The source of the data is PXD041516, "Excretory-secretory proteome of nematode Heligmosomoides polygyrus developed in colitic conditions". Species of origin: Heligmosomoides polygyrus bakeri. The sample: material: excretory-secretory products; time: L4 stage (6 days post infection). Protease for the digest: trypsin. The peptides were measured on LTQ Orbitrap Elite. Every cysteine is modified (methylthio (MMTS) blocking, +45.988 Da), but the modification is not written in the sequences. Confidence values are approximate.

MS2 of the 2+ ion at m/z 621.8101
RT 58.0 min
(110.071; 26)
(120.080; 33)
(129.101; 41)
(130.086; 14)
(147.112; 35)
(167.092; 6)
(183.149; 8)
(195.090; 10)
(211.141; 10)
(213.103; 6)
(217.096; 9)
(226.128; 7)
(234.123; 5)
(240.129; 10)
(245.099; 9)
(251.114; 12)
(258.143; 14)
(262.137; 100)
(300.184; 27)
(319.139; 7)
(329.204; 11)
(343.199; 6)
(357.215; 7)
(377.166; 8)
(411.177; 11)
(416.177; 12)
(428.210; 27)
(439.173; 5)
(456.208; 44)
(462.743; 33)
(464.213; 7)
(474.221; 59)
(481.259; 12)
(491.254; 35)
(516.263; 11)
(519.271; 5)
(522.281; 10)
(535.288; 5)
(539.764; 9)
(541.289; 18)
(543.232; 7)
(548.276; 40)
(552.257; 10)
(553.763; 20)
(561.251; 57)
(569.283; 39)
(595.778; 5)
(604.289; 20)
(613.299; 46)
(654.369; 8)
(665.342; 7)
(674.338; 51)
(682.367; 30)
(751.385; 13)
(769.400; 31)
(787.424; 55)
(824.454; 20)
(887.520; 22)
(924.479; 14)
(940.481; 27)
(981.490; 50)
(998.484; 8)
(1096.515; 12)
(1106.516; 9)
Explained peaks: 147.11 y1+; 262.14 y2+; 377.17 y3+; 474.22 y4+; 561.25 y5+; 674.34 y6+; 787.42 y7+; 924.48 y8+; 462.74 y8++; 491.25 y9++; 548.28 y10++; 319.14 b3+; 569.28 b5+; 682.37 b6+; 769.40 b7+; 981.49 b9+; 1096.52 b10+; 129.10 y1-H2O+; 130.09 y1-NH3+; 456.21 y4-H2O+; 539.76 y10-NH3++; 439.17 b4-NH3+; 552.26 b5-NH3+; 665.34 b6-NH3+; 751.39 b7-H2O+; 234.12 a2+; 541.29 a5+; 654.37 a6+; 613.30 precursor-NH3++; 110.07 immonium H; 120.08 immonium F
Assignment: FNGHLLSPDDK
Confidence in the match: tentative, 50%
Close rivals: FNGHLISPDDK (tentative, 50%)
The I/L forms fit the peaks equally well.
Observed mass: 1241.606 Da